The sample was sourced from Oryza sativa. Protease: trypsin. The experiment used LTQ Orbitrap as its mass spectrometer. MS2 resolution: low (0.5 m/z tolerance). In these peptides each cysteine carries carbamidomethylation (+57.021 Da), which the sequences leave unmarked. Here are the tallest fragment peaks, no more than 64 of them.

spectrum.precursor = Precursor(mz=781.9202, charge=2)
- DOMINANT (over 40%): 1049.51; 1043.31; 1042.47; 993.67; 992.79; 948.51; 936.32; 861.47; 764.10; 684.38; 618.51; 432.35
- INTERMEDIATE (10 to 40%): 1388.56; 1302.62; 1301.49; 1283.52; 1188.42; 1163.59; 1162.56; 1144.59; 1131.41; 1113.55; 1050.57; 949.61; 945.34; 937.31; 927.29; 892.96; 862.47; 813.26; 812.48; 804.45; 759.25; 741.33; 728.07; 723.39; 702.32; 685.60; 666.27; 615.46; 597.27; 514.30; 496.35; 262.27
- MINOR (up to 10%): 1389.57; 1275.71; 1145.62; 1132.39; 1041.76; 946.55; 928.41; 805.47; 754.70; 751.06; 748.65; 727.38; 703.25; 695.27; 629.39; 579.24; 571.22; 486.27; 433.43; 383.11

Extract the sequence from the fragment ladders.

Precursor (2+) at m/z 781.9202: neutral mass 1561.826 Da.

y series, C-terminal end first, starting from the mass of water plus a proton (19.018):
y2 262.27: +243.25 = maybe D + K/Q, or E + N, or G + W, or R + S; order not shown
y4 432.35: +170.08 = maybe A + V, or G + L/I; order not shown
y5 618.51: +186.16 = W
y6 804.45: +185.94 = W
y7 861.47: +57.02 = G
y8 948.51: +87.04 = S
y9 1049.51: +101.00 = T
y10 1162.56: +113.05 = L/I
y11 1275.71: +113.15 = L/I
What remains between the final y ion and the whole peptide (MH+)? 287.12 = maybe M + R, or T + W; order not shown

b ladder as read from the N-terminus, with a proton (1.007) as the base:
b ion 514.30: +513.29 = a gap of unknown composition
b ion 615.46: +101.16 = T
b ion 702.32: +86.86 = S
b ion 759.25: +56.93 = G
b ion 945.34: +186.09 = W
b ion 1131.41: +186.07 = W
b ion 1188.42: +57.01 = G
b ion 1301.49: +113.07 = L/I
From the last b ion up to MH+ less water: 243.33 = maybe D + K/Q, or E + N, or G + W, or R + S; order not shown

That gives [gap 287.12]LLTSGWWGL[gap 243.25]; these steps do not settle the rest. Each L may be isoleucine.

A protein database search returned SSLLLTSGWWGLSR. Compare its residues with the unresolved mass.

Gap 287.12 -> SSL (287.148)
Gap 243.25 -> SR (243.133)
Total: 1561.825 Da calculated, 1561.826 Da from the precursor.

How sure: near certain, 99%
Matched peaks: [(262.27, "y2"), (383.11, "b4-H2O"), (432.35, "y4"), (433.43, "y4 13C"), (486.27, "a5"), (496.35, "b5-H2O"), (514.30, "b5"), (597.27, "b6-H2O"), (615.46, "b6"), (618.51, "y5"), (629.39, "y11-H2O 2+"), (684.38, "b7-H2O"), (702.32, "b7"), (703.25, "b7 13C"), (741.33, "b8-H2O"), (759.25, "b8"), (804.45, "y6"), (805.47, "y6 13C"), (861.47, "y7"), (862.47, "y7 13C"), (945.34, "b9"), (948.51, "y8"), (949.61, "y8 13C"), (1049.51, "y9"), (1050.57, "y9 13C"), (1113.55, "b10-H2O"), (1131.41, "b10"), (1132.39, "b10 13C"), (1144.59, "y10-H2O"), (1162.56, "y10"), (1163.59, "y10 13C"), (1188.42, "b11"), (1275.71, "y11"), (1283.52, "b12-H2O"), (1301.49, "b12"), (1302.62, "b12 13C"), (1388.56, "b13 or y12")]